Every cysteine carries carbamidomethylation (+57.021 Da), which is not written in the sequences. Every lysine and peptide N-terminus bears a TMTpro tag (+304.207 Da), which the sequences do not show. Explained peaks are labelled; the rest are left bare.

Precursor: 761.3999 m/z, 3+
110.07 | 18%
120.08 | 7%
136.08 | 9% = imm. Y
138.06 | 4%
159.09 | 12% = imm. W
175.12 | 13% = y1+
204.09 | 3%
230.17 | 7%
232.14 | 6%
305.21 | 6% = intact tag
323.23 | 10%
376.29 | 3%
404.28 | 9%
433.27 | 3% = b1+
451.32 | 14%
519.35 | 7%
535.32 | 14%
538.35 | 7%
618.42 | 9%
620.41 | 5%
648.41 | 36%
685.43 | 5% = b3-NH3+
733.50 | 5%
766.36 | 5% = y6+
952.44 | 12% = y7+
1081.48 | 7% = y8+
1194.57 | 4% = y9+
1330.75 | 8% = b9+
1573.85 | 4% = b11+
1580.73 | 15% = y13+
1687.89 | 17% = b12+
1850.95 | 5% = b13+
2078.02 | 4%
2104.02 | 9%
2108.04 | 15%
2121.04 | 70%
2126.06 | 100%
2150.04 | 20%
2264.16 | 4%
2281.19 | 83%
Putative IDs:
  QLRPGTMIEWGNYWAR: confident
Monoisotopic mass: 2281.1751 Da | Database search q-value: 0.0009 | Neutral mass: 2281.178 Da | Cleavage: one end was not made by the enzyme | Residues the ladder does not order: L2-R3, P4-M7, W14-A15

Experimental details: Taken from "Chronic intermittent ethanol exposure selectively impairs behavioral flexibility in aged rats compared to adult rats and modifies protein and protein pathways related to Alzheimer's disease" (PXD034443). Biological source: Rattus norvegicus. Experimental condition: material: hippocampus; time: young adult (8 weeks old at start); tmt mix: ethanol gavage and water gavage rats; fraction: 15. Digestion protease: trypsin. Data were collected on Q Exactive HF.